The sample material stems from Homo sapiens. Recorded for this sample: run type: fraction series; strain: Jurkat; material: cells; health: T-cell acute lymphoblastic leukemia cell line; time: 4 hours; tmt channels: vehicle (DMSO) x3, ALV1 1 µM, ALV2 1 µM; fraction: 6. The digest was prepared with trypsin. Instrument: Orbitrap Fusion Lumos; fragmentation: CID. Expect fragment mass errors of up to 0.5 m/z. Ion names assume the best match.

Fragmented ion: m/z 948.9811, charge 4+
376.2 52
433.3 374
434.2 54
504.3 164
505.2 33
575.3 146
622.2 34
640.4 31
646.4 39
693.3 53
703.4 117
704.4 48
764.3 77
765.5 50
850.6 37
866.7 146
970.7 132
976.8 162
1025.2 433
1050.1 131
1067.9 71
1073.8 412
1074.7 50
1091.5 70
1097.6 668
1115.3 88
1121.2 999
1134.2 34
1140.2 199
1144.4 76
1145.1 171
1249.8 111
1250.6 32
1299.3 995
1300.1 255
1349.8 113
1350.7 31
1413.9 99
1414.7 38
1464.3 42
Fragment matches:
y_1 376.2
y_2 433.3
y_3 504.3
y_4 575.3
y_5 646.4
y_6 703.4
y_7 866.7
b_19 2+ 1144.4
b_21 2+ 1249.8
b_22 2+ 1299.3
b_23 2+ 1349.8
b_24 2+ 1413.9
b_25 2+ 1464.3
y_2 M+1 434.2
y_3 M+1 505.2
y_6 M+1 704.4
Leading candidate: [TMT6plex]-LDGSLETTNEILDSASHDC[Carbamidomethyl]PLVTQTYGAAAGK[TMT6plex]
Match confidence: highly likely
Modified residues: a TMT 6/10/11-plex tag on the N-terminus, carbamidomethylation on C19 and a TMT 6/10/11-plex tag on K32 | Elemental formula: C156[13C]8H264N40[15N]2O58S | Monoisotopic mass: 3791.8929 Da | Error: +0.6 ppm | Bond coverage: 12 of 31 | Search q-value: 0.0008 | Source protein: WD repeat domain phosphoinositide-interacting protein 2 (WIPI2, Q9Y4P8) | Position in protein: 375-406 | Organism: Homo sapiens | Order taken from the database: L1-C19, P20-L21